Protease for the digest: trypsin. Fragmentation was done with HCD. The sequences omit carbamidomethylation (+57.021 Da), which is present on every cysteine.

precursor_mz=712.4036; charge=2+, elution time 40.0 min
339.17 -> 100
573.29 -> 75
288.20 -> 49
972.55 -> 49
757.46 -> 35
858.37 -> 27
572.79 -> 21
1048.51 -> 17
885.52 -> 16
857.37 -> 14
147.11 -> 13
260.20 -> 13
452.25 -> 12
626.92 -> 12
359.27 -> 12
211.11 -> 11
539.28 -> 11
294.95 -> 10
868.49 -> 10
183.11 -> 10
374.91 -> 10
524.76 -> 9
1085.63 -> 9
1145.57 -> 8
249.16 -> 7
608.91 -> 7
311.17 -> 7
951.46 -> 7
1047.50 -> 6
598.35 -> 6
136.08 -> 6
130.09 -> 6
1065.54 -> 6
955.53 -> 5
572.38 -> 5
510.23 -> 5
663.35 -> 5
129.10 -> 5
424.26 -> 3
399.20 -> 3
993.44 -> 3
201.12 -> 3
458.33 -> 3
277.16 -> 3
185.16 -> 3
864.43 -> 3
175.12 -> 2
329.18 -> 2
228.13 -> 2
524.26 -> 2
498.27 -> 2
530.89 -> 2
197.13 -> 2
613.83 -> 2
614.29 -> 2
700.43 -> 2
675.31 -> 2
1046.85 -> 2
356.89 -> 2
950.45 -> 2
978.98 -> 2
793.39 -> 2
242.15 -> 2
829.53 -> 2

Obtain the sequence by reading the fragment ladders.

The neutral mass calculated from the precursor m/z 712.4036 and charge 2+ is 1422.793 Da.

y series, read from the C-terminus, beginning at water plus a proton (19.018):
y1 147.11: +128.09 = K
y2 260.20: +113.09 = L/I
y3 359.27: +99.07 = V
y4 458.33: +99.06 = V
y5 572.38: +114.05 = N
y6 700.43: +128.05 = Q
y7 757.46: +57.03 = G
y8 885.52: +128.06 = Q
y9 972.55: +87.03 = S
y10 1085.63: +113.08 = L/I
Last y -> MH+ (whole peptide): 338.17 = an unread stretch

b ladder, read from the N-terminal end, beginning with a proton (1.007):
b 211.11: +210.10 = an unread stretch
b 339.17: +128.06 = Q
b 452.25: +113.08 = L/I
b 539.28: +87.03 = S
b 1065.54: +526.26 = an unread stretch
What is left from the last b ion to MH+ less water: 340.25 = an unread stretch

The steps fix <210.10>QLSQGQNVVLK, where a mass stands for residues that they leave open. Each L may be isoleucine.

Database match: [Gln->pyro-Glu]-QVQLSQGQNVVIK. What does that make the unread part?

[Gln->pyro-Glu]-QV accounts for the 210.10 gap (calc. 210.100).
Calculated mass 1422.783 Da; observed 1422.793 Da.

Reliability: 99%
Fragment assignments: [(129.10, "y1-18"), (130.09, "y1-17"), (147.11, "y1"), (183.11, "a2"), (201.12, "int(LS)"), (211.11, "b2"), (228.13, "int(VQ)"), (242.15, "int(QL)"), (260.20, "y2"), (311.17, "a3"), (329.18, "int(QLS)"), (339.17, "b3"), (359.27, "y3"), (399.20, "int(GQNV)"), (424.26, "a4"), (452.25, "b4"), (458.33, "y4"), (539.28, "b5"), (572.38, "y5"), (598.35, "y11-18^2"), (700.43, "y6"), (757.46, "y7"), (868.49, "y8-17"), (885.52, "y8"), (955.53, "y9-17"), (972.55, "y9"), (1048.51, "b10-17"), (1065.54, "b10"), (1085.63, "y10")]